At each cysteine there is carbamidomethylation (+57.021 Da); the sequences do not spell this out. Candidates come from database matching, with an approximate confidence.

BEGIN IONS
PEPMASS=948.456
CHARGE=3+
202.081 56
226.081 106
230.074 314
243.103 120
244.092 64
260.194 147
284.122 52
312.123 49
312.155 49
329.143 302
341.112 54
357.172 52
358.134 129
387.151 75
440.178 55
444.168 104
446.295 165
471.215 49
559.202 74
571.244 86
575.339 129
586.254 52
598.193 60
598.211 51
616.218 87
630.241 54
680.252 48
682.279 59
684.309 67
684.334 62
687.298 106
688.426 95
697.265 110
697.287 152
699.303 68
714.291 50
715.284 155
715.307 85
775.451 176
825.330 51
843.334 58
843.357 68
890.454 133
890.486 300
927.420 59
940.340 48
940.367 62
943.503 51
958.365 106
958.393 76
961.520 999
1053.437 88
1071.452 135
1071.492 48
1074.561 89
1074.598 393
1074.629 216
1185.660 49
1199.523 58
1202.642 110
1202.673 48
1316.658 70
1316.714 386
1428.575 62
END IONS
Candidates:
1) NDVDDGVQDIQNDVNQLADSLESVLK - 99%
Modified residues: none | Formula: C117H191N33O49 | Monoisotopic mass: 2842.3468 Da | Bonds covered: 21 of 25 | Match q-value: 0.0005 | Protein match: Uncharacterized protein YgaM (ygaM, P0ADQ9) | Species: Escherichia coli | Precursor neutral mass: 2842.346 Da
Fragment annotation: 202.081: a(2), 230.074: b(2), 244.092: internal QD, 260.194: y(2), 312.123: b(3)-NH3, 329.143: b(3), 357.172: internal QDI, 358.134: internal QND, 387.151: internal VDDG, 444.168: b(4), 446.295: y(4), 471.215: internal DIQN, 559.202: b(5), 575.339: y(5), 598.211: b(6)-H2O, 616.218: b(6), 688.426: y(6), 697.287: b(7)-H2O, 715.284: b(7), 775.451: y(7), 825.330: b(8)-H2O, 843.357: b(8), 890.486: y(8), 940.367: b(9)-H2O, 943.503: y(17)(2+), 958.365: b(9), 961.520: y(9), 1053.437: b(10)-H2O, 1071.452: b(10), 1074.598: y(10), 1199.523: b(11), 1202.673: y(11), 1316.714: y(12), 1428.575: b(13)

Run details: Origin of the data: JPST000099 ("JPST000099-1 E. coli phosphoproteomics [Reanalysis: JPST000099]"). The sample was sourced from Escherichia coli. Sample conditions: extract: phosphopeptide enrichment. Protease for the digest: trypsin. Which instrument? TripleTOF 5600.